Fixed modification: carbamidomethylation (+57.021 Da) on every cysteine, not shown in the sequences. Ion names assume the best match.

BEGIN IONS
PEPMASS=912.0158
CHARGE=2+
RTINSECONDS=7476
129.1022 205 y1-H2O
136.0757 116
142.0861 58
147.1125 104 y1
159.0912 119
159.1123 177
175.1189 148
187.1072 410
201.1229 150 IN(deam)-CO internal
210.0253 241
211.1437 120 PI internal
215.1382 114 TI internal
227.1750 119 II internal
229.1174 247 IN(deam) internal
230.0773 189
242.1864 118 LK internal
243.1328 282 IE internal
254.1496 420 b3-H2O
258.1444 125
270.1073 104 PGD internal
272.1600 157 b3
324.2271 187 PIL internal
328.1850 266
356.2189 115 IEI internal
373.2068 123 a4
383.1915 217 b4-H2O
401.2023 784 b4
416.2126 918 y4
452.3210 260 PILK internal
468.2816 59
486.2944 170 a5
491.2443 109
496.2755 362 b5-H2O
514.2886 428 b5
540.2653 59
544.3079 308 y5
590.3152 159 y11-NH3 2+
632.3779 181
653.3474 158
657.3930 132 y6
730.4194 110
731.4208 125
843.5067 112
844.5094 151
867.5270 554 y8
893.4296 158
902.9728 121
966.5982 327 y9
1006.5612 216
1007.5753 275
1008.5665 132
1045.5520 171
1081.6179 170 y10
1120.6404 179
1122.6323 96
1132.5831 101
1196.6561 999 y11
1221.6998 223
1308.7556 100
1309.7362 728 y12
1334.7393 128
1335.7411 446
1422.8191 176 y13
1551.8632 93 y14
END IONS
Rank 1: GTIEIIN(deam)DVPILKPGDK
Est. probability: 99%
PTMs: deamidation on N7
Formula: C82H139N19O27
Monoisotopic mass: 1822.0088 Da
Precursor mass error: +4.5 ppm
Share of listed intensity explained: 64%
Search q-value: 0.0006
Organism: Drosophila melanogaster
Residues the ladder does not order: G1-I3, P10-I11, P14-D16

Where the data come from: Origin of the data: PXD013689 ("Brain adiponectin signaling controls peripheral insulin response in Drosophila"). Source organism: Drosophila melanogaster. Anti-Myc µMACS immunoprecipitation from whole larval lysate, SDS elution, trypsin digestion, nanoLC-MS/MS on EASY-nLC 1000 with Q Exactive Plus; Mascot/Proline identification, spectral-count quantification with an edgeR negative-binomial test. Conditions of this sample: material: whole larvae lysate; extract: anti-Myc immunoprecipitation. The sample was digested using trypsin.